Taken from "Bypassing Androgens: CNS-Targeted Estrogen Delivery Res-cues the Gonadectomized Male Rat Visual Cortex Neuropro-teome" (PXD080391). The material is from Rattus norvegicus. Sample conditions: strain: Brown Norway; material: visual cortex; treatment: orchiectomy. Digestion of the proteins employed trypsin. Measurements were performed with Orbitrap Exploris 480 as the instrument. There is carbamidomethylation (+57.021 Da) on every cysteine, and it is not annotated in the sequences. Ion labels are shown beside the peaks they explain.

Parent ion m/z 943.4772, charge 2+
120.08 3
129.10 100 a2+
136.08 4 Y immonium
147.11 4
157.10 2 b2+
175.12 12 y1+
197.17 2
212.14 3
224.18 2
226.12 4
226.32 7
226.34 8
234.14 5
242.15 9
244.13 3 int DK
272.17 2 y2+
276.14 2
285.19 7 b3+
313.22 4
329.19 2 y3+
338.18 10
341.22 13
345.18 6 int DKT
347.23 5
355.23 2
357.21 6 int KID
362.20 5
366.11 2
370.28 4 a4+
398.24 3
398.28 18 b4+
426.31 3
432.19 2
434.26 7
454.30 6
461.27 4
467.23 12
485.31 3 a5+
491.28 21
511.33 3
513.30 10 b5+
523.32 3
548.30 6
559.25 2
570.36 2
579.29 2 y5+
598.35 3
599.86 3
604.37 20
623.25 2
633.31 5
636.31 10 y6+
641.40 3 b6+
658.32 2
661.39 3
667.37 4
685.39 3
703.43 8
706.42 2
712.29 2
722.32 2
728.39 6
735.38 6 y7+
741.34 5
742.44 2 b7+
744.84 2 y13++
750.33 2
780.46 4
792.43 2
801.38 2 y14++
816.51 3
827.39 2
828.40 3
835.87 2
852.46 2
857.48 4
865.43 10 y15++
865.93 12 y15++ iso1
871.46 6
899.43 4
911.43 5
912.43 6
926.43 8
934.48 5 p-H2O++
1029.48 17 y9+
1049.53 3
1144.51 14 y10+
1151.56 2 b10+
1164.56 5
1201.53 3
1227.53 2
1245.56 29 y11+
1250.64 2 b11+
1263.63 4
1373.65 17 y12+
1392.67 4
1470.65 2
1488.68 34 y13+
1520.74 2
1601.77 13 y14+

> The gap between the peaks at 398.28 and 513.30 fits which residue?
Gap 115.02: aspartate (D), residue mass 115.03.

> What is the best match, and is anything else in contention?
GVKIDKTDYMVGSYGPR - 99%

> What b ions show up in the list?
b2, b3, b4, b5, b6, b7, b10 and b11.

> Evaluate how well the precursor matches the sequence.
Theory gives m/z 943.4775; the error is then -0.3 ppm.